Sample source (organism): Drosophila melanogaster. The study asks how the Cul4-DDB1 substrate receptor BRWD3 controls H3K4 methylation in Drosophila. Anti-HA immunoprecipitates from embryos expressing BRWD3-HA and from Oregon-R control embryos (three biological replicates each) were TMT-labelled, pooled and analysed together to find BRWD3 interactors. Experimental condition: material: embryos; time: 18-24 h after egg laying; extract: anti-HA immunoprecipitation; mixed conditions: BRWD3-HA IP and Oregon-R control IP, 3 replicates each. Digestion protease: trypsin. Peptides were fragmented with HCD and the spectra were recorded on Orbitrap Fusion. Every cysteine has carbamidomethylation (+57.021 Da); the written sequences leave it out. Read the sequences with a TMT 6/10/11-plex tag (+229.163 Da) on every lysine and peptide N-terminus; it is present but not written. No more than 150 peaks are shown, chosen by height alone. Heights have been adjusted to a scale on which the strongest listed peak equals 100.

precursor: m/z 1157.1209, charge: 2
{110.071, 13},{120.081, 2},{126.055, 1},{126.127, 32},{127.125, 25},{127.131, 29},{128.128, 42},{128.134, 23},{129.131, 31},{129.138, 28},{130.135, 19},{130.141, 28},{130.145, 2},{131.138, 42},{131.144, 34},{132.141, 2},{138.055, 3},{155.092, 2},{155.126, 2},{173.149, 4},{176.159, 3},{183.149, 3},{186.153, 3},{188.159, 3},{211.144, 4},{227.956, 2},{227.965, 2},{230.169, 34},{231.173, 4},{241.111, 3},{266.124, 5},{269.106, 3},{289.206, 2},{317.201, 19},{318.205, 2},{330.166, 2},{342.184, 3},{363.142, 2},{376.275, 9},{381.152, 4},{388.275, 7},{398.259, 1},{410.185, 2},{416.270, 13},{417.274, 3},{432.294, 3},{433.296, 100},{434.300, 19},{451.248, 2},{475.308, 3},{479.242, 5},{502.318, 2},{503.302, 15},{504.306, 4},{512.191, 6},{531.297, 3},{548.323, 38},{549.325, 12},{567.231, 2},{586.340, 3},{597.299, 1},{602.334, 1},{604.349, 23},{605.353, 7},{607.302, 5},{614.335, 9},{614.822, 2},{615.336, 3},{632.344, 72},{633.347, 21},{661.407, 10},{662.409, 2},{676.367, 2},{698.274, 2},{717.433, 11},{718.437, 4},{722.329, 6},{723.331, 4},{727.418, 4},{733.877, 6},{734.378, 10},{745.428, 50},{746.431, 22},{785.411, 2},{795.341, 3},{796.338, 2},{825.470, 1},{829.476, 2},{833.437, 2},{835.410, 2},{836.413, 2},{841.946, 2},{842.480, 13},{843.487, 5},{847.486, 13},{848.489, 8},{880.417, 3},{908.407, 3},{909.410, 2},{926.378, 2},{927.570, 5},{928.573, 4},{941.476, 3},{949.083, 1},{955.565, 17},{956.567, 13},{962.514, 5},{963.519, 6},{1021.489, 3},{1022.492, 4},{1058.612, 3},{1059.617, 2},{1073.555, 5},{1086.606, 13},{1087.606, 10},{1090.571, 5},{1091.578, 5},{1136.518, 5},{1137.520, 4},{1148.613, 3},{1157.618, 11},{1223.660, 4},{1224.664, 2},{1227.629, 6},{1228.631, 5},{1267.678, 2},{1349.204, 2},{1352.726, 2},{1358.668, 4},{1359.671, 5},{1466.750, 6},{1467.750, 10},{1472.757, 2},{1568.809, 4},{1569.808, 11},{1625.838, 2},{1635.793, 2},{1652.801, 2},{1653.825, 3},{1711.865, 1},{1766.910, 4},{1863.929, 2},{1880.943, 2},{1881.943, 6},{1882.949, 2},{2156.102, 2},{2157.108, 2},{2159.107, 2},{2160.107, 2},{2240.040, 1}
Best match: SVSELPIMHQDWLN(deam)GK 0.99
Modified residues: deamidation on N14
Formula: C98[13C]8H167N23[15N]2O30S
Backbone bonds with an ion: 15 of 15
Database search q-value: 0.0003
Precursor neutral mass: 2312.227 Da
Stretches of unproven order: none
Annotated peaks:
mz,ion
376.275,y1
433.296,y2
548.323,y3
661.407,y4
847.486,y5
962.514,y6
1090.571,y7
1227.629,y8
1358.668,y9
1568.809,y11
317.201,b1
416.270,b2
503.302,b3
632.344,b4
745.428,b5
842.480,b6
955.565,b7
1086.606,b8
1223.660,b9
676.367,b10++
1466.750,b11
733.877,b11++
1880.943,b14
531.297,y3-NH3
1073.555,y7-NH3
398.259,b2-H2O
614.335,b4-H2O
727.418,b5-H2O
1635.793,b12-NH3
289.206,a1
388.275,a2
475.308,a3
604.349,a4
717.433,a5
927.570,a7
1058.612,a8
1148.613,precursor-NH3++
183.149,int LP-CO
211.144,int LP
241.111,int MH-CO
266.124,int HQ
269.106,int MH
330.166,int SEL
342.184,int PIM
381.152,int HQD
479.242,int PIMH
512.191,int MHQD
567.231,int HQDW
607.302,int PIMHQ
722.329,int PIMHQD
110.071,H immonium
230.169,intact tag
126.127,reporter ion
127.125,reporter ion
127.131,reporter ion
128.128,reporter ion
128.134,reporter ion
129.131,reporter ion
129.138,reporter ion
130.135,reporter ion
130.141,reporter ion
130.145,reporter ion
131.138,reporter ion
131.144,reporter ion
132.141,reporter ion 13C
231.173,intact tag 13C
318.205,b1 13C
417.274,b2 13C
434.300,y2 13C
504.306,b3 13C
549.325,y3 13C
605.353,a4 13C
615.336,b4-H2O 13C
633.347,b4 13C
662.409,y4 13C
718.437,a5 13C
723.331,int PIMHQD 13C
734.378,b11++ 13C
746.431,b5 13C
843.487,b6 13C
848.489,y5 13C
928.573,a7 13C
956.567,b7 13C
963.519,y6 13C
1059.617,a8 13C
1087.606,b8 13C
1091.578,y7 13C
1224.664,b9 13C
1228.631,y8 13C
1359.671,y9 13C
1467.750,b11 13C